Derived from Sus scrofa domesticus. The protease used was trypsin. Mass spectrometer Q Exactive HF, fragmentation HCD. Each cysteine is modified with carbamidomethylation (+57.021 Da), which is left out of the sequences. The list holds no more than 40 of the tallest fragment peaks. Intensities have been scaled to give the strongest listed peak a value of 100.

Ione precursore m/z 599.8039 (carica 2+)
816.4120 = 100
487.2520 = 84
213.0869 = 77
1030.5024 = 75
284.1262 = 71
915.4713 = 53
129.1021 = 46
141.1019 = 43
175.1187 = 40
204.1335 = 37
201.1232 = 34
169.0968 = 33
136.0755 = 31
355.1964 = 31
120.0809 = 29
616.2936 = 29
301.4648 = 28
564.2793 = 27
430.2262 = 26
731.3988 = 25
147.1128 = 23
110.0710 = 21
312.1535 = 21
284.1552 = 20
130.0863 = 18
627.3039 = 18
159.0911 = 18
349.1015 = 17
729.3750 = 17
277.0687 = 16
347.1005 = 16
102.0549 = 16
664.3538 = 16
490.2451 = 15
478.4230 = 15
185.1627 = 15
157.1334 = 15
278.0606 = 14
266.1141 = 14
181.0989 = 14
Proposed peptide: APDVSLEGPEGK
Confidence in the match: 45%
Close rivals: APDVSIEGPEGK [45%]
The sequence fits with Ile and with Leu.
Ion assignments (first sequence): 102.05 (imm. E) | 129.10 (y1-18) | 130.09 (y1-17) | 141.10 (a2) | 147.11 (y1) | 169.10 (b2) | 201.12 (SL internal) | 204.13 (y2) | 213.09 (PD internal) | 266.11 (b3-18) | 284.13 (b3) | 312.15 (PDV internal) | 430.23 (y4) | 487.25 (y5) | 564.28 (y11(2+)) | 616.29 (y6) | 729.38 (y7) | 816.41 (y8) | 915.47 (y9) | 1030.50 (y10)